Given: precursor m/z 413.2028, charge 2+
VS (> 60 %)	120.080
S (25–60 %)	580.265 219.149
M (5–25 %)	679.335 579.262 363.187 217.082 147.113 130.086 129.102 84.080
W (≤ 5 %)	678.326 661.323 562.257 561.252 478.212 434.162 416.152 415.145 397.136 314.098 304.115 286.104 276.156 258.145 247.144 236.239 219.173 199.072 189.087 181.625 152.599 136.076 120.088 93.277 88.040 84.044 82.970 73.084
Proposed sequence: FVTDSEK
Confidence: firm, 99%
Chemical formula: C36H56N8O14
Precursor mass error: -0.7 ppm
Explained intensity: 77%
Backbone bonds with an ion: 6 of 6
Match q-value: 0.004
Termini: one end was not made by the enzyme
Residues whose order the peaks leave open: none
Ions assigned:
m/z 147.11: y1
m/z 276.16: y2
m/z 363.19: y3
m/z 478.21: y4
m/z 579.26: y5
m/z 678.33: y6
m/z 247.14: b2
m/z 129.10: y1-H2O
m/z 130.09: y1-NH3
m/z 258.15: y2-H2O
m/z 561.25: y5-H2O
m/z 219.15: a2
m/z 189.09: int. TD-CO
m/z 199.07: int. TD-H2O
m/z 217.08: int. TD
m/z 286.10: int. TDS-H2O
m/z 304.12: int. TDS
m/z 84.04: Imm-E-H2O
m/z 84.08: Imm-K-NH3
m/z 88.04: Imm-D
m/z 120.08: Imm-F

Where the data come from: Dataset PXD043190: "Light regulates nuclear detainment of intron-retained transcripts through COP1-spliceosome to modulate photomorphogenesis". The sample originates from Arabidopsis thaliana. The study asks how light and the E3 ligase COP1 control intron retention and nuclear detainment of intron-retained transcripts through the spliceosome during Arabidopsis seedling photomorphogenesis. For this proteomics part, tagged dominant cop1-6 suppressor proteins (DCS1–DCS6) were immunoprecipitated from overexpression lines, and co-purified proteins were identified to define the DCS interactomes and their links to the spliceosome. Conditions of this sample: genotype: DCS2 overexpression (YFP tag); treatment: immunoprecipitation bait DCS2 (YFP tag). Protease for the digest: trypsin. Note that the data were acquired on Orbitrap Fusion with HCD fragmentation.